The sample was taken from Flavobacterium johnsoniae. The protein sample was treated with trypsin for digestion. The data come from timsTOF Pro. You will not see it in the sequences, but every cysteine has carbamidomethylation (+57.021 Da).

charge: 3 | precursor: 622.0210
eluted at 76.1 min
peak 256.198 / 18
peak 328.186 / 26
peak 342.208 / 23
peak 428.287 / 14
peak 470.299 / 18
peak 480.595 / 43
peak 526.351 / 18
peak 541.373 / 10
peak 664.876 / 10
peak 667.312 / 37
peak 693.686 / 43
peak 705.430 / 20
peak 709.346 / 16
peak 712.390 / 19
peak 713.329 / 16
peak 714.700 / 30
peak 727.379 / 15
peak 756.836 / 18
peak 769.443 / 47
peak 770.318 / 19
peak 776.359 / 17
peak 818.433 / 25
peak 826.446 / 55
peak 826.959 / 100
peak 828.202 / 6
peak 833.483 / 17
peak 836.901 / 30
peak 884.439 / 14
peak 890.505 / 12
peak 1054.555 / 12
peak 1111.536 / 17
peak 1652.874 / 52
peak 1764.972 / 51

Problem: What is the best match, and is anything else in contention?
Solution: VIDIIKEYGEYIPLAK
Probability correct: 0.99

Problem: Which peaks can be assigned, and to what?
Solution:
b(3) 328.186
y(4) 428.287
internal-DIIK 470.299
y(5) 541.373
y(12) 2+ 712.390
y(14) 2+ 826.446
y(7) 833.483
y(8) 890.505
y(15) 1764.972

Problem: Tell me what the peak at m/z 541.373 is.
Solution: m/z 541.373 is due to y(5), that is, the last 5 residues (IPLAK), charge 1+.

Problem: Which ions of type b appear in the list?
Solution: b3.

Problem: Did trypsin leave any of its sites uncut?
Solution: 1 skipped, after K6.

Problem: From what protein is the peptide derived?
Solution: ABC transporter (BKM63_01040, A0A1J7CQG9), residues 393 to 408 (shared; other genes: 1).